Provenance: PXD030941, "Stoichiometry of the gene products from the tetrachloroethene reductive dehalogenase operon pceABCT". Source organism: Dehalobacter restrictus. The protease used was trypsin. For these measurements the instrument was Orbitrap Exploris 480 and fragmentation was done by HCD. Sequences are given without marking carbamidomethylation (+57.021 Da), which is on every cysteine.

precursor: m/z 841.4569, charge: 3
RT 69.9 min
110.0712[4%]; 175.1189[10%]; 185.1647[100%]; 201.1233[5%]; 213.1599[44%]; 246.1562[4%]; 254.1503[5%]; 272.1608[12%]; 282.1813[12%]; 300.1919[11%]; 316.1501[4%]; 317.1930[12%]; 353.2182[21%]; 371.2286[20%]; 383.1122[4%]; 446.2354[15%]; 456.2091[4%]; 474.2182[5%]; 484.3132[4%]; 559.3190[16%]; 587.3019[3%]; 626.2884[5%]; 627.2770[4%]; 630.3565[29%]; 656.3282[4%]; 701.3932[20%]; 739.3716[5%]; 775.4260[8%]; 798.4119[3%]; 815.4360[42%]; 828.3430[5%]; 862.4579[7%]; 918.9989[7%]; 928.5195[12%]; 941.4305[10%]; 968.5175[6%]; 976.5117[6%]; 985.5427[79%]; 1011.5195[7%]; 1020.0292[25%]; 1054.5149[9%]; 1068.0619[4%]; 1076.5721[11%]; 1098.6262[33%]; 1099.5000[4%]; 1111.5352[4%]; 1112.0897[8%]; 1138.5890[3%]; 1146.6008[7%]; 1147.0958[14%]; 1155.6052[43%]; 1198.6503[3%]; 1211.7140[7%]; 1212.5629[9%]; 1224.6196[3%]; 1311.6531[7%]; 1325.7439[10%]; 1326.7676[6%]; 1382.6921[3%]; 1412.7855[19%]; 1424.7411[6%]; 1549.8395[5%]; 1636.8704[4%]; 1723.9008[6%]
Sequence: VISAISDISSHSNLLGLNAAIEAAR
P(correct): 0.99
Could also be: none
PTMs: none; Chemical formula: C108H184N32O37; Calculated monoisotopic mass: 2521.3500 Da; Mass error: -0.5 ppm; Matched intensity: 89%; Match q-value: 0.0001; Protein: Chemotaxis protein (GQ588_03170, A0A857DFY5); Observed mass: 2521.349 Da; Order not fixed by the main ion series: V1-I2
Explained peaks:
ion	m/z
H immonium	110.0712
y1	175.1189
a2	185.1647
internal IS	201.1233
b2	213.1599
y2	246.1562
internal ISA-H2O	254.1503
internal ISA	272.1608
b3-H2O	282.1813
b3	300.1919
internal ISD	316.1501
y3	317.1930
b4-H2O	353.2182
b4	371.2286
y4	446.2354
b5	484.3132
y5	559.3190
y6	630.3565
b13²⁺	656.3282
y7	701.3932
y15²⁺	775.4260
y8-NH3	798.4119
y8	815.4360
y17²⁺	862.4579
y18²⁺	918.9989
y9	928.5195
y10-NH3	968.5175
y19²⁺	976.5117
y10	985.5427
y20-NH3²⁺	1011.5195
y20²⁺	1020.0292
y21-NH3²⁺	1068.0619
y21²⁺	1076.5721
y11	1098.6262
y22²⁺	1112.0897
y23-H2O²⁺	1146.6008
y23-NH3²⁺	1147.0958
y23²⁺	1155.6052
y12	1211.7140
b13	1311.6531
y13	1325.7439
y14	1412.7855
b14	1424.7411
y15	1549.8395
y16	1636.8704
y17	1723.9008